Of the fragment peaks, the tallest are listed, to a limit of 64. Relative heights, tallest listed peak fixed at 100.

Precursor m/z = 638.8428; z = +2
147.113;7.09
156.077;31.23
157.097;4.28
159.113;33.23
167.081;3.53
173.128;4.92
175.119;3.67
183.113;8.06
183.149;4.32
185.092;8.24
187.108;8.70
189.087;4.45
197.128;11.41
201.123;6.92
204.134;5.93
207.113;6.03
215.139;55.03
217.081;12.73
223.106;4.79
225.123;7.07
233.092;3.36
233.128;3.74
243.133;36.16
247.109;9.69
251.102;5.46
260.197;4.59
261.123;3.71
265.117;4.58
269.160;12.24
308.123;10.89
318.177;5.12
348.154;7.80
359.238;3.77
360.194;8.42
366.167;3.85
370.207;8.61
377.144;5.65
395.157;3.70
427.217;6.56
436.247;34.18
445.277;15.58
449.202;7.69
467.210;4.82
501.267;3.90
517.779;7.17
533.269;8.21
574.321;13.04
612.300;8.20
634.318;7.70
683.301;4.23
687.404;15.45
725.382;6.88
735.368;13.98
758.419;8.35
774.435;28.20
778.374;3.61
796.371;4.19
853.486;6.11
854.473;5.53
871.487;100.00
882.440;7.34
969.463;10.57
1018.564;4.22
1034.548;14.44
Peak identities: 147.113 y1 +K, 260.197 y2 +L, 445.277 y4 +GQ, 574.321 y5 +E, 687.404 y6 +L, 774.435 y7 +S, 871.487 y8 +P, 436.247 y8^2, 1034.548 y9 +Y, 517.779 y9^2, 243.133 b2 +EL, 225.123 b2-H2O, 215.139 a2, 157.097 int PS-CO, 167.081 int PS-H2O, 173.128 int SL-CO, 183.113 int SL-H2O, 185.092 int PS, 201.123 int SL, 233.128 int YP-CO, 261.123 int YP, 348.154 int YPS, 427.217 int PSLE, 612.300 int PSLEGQ
What it could be: {"ELYPSLEGQLK": "very strong"}
Elemental formula: C58H93N13O19
Calculated mass: 1275.6711 Da
Error: -0.0 ppm
Cleavages seen: 8 of 10
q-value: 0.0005
Observed mass: 1275.671 Da
Stretches of unproven order: E1-L2, G8-Q9

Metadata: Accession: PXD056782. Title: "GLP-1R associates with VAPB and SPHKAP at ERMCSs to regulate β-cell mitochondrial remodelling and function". Organism: Rattus norvegicus. The protease used was trypsin. Run on Q Exactive, fragmented with HCD.